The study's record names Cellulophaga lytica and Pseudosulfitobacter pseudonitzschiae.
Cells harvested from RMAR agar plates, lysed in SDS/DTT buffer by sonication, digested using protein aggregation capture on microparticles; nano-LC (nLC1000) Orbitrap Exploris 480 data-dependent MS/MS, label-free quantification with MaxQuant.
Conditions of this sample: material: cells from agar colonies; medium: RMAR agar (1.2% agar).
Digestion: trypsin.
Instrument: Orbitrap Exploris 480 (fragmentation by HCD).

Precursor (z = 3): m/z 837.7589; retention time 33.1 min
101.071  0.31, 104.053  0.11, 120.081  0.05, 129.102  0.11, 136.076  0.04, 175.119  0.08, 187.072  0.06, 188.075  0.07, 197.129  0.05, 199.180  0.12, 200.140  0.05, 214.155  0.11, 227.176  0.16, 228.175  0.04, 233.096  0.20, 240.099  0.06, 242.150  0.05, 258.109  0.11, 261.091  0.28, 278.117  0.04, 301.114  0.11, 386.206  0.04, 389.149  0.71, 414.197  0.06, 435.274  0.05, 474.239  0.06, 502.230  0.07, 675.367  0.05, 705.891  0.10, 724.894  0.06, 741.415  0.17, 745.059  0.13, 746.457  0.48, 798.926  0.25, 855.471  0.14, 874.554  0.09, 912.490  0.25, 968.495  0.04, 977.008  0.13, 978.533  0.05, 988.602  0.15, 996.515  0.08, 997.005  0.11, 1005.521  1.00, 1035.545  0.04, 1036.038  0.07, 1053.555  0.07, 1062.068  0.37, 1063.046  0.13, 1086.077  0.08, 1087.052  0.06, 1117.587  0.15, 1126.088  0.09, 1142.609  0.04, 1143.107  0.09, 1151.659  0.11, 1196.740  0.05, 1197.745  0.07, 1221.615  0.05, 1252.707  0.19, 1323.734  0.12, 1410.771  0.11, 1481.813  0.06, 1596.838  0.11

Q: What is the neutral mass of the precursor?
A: 2510.255 Da, where the mass equals 3 times (m/z − 1.00728).

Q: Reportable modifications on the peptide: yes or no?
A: No modifications to list.

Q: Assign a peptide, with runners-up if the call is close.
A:
1. MEQIGENIDASATYNKPTLFLR: confident, 99%

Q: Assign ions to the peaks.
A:
ion	m/z
immonium Q	101.071
immonium M	104.053
immonium F	120.081
immonium Y	136.076
y1	175.119
int GE	187.072
int QI-CO	214.155
a2	233.096
int EQ-H2O	240.099
int QI	242.150
int EQ	258.109
b2	261.091
int GEN	301.114
b3	389.149
int IGEN	414.197
y3	435.274
a4	474.239
b4	502.230
y12++	705.891
y13++	741.415
y6	746.457
y14++	798.926
y15++	855.471
y7	874.554
y16++	912.490
y17-NH3++	968.495
y17++	977.008
y8	988.602
y18-H2O++	996.515
y18-NH3++	997.005
y18++	1005.521
y19-NH3++	1053.555
y19++	1062.068
y20-NH3++	1117.587
y20++	1126.088
y9	1151.659
y10	1252.707
y11	1323.734
y12	1410.771
y13	1481.813
y14	1596.838

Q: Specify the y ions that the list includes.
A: y1, y3, y6, y7, y8, y9, y10, y11, y12, y13, y14, y15, y16, y17, y18, y19 and y20.

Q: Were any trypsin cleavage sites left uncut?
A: No.

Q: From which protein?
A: Alpha/beta hydrolase fold protein (Celly_1940, F0RD61, Cellulophaga lytica), residues 183 to 204.